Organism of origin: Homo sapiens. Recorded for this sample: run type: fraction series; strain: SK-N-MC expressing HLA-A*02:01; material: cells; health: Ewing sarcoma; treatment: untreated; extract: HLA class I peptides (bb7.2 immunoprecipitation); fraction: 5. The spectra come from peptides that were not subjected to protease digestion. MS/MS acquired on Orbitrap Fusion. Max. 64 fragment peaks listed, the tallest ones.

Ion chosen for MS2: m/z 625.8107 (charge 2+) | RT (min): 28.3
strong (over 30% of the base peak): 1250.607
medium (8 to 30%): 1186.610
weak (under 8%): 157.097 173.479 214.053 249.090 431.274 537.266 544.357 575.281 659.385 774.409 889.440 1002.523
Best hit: TM[Oxidation]LDDDKRQL (90%)
PTMs: oxidation on M2; Elemental formula: C50H87N15O20S; Calculated monoisotopic mass: 1249.5973 Da; Precursor error: +7.7 ppm; Backbone bonds with an ion: 6 of 9; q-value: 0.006; From protein: Claspin (CLSPN, Q9HAW4); Position in protein: 1105-1114; Species: Homo sapiens; Neutral mass: 1249.607 Da
Peak identities:
249.090 b2
544.357 y4
575.281 y9 2+
659.385 y5
774.409 y6
889.440 y7
1002.523 y8
1250.607 p